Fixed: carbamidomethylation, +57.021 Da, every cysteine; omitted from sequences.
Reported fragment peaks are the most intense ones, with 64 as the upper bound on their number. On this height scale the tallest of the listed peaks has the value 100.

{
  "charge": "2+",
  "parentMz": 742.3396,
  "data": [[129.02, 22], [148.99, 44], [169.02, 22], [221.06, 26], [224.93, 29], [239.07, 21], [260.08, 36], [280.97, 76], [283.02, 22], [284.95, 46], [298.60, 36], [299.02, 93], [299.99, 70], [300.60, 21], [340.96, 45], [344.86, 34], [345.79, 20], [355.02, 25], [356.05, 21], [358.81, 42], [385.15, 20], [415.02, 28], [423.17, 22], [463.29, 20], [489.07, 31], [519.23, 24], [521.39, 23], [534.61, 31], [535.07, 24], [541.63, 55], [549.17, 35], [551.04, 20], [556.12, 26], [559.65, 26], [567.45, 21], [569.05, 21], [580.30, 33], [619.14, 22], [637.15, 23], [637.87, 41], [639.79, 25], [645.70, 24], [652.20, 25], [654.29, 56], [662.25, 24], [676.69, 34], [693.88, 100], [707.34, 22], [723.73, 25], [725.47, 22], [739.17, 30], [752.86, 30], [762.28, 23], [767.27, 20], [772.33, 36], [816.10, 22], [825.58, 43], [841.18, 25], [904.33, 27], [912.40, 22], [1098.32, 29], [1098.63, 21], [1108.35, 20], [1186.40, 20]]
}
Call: LANSGEEMNDYLK
Confidence: 0.99
Other candidates: none
Mods: none; Formula: C62H98N16O24S; Bond coverage: 7 of 12; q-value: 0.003; Organism: Trichodesmium erythraeum; Precursor neutral mass: 1482.665 Da; Residues the ladder does not order: L1-N3, E7-M8, N9-D10, L12-K13
Peak annotations: y2 = 260.08; y3 = 423.17; y5 = 652.20; y7 = 912.40; y8²⁺ = 521.39; y9 = 1098.32; b3 = 299.02; y1-H2O = 129.02; b3-H2O = 280.97; a5 = 415.02

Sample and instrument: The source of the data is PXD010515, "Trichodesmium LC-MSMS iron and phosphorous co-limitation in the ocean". The sample comes from Trichodesmium erythraeum IMS101. Recorded for this sample: strain: IMS101. Digest: trypsin. The instrument was Orbitrap Fusion. Fragment tolerance: 0.5 m/z.